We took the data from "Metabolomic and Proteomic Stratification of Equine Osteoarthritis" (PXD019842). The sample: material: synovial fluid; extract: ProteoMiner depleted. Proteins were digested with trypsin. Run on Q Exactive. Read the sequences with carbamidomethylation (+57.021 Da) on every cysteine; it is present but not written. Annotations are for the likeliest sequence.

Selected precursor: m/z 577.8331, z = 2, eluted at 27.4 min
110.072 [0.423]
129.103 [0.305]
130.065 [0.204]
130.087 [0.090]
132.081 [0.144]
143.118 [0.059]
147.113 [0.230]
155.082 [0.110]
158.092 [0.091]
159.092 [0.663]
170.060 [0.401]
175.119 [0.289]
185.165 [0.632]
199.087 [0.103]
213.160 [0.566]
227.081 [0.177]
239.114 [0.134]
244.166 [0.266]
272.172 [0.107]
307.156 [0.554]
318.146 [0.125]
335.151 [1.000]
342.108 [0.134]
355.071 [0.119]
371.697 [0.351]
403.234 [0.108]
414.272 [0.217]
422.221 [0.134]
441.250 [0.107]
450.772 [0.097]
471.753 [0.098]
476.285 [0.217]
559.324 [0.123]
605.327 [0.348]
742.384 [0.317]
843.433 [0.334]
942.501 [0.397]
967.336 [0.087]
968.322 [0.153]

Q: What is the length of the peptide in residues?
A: It contains 10 residues.

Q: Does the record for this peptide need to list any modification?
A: Nope.

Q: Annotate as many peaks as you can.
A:
* 185.165 = a2
* 213.160 = b2
* 110.072 = Imm-H
* 942.501 = y8
* 371.697 = y6++
* 605.327 = y5
* 843.433 = y7
* 742.384 = y6
* 175.119 = y1
* 476.285 = y4
* 422.221 = y7++
* 239.114 = TH internal
* 471.753 = y8++
* 158.092 = y1-NH3

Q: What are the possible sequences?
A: LVVTHESTIR
P(correct): 0.99

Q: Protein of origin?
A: Fibrinogen gamma chain (FGG, F6W2Y1), residues 125 to 134.

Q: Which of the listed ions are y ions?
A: y1, y4, y5, y6, y7 and y8.

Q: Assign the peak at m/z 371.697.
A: The peak at m/z 371.697 belongs to y6++, i.e. the last 6 residues (HESTIR), charge 2+.

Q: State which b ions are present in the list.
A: b2.